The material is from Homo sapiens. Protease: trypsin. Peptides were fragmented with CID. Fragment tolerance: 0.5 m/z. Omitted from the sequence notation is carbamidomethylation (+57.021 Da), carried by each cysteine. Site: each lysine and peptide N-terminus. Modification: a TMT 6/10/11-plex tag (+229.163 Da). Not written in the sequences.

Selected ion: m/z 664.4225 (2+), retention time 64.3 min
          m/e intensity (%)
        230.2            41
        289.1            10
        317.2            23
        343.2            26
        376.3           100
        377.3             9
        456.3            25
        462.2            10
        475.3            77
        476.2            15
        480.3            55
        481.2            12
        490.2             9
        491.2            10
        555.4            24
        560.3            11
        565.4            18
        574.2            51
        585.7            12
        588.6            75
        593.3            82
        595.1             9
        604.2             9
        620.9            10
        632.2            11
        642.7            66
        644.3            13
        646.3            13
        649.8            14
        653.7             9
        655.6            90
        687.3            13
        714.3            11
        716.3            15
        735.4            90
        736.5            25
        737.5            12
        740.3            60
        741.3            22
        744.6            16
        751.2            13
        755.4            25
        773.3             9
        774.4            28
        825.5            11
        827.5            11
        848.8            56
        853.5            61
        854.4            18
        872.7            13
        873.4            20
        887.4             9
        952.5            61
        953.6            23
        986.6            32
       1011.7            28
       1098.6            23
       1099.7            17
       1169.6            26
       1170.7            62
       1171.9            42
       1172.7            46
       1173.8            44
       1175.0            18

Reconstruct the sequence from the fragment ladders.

Given a precursor m/z of 664.4225 and a charge of 2+, the neutral mass equals 1326.830 Da.

Starting from water plus a proton (19.018), the y series reads from the C-terminus:
y1 376.3: +357.3 = K(+229.16)
y2 475.3: +99.0 = V
y3 588.6: +113.3 = L/I
y4 735.4: +146.8 = F
y5 848.8: +113.4 = L/I
y6 1011.7: +162.9 = Y
From the last y ion to the whole peptide (MH+): 316.1 = S with the terminal +229.16

b series from the N-terminal end, starting value H+ (1.007):
b1 317.2: +316.2 = S with the terminal +229.16
b2 480.3: +163.1 = Y
b3 593.3: +113.0 = L/I
b4 740.3: +147.0 = F
b5 853.5: +113.2 = L/I
b6 952.5: +99.0 = V
Last b ion to MH+ minus water: 357.3 = K(+229.16)

Assigned peptide SYLFIVK, theoretical mass 1326.832 Da. The masses do not tell L from I, so that choice is not read from the ladders.

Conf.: confident
Labelled peaks:
a1 289.1
b1 317.2
y1 376.3
y1 isotope 377.3
b2-H2O 462.2
y2 475.3
y2 isotope 476.2
b2 480.3
b2 isotope 481.2
a3 565.4
y3 588.6
b3 593.3
precursor-H2O 2+ 655.6
y4 735.4
y4 isotope 736.5
b4 740.3
b4 isotope 741.3
a5 825.5
y5 848.8
b5 853.5
b5 isotope 854.4
b6 952.5
b6 isotope 953.6
y6 1011.7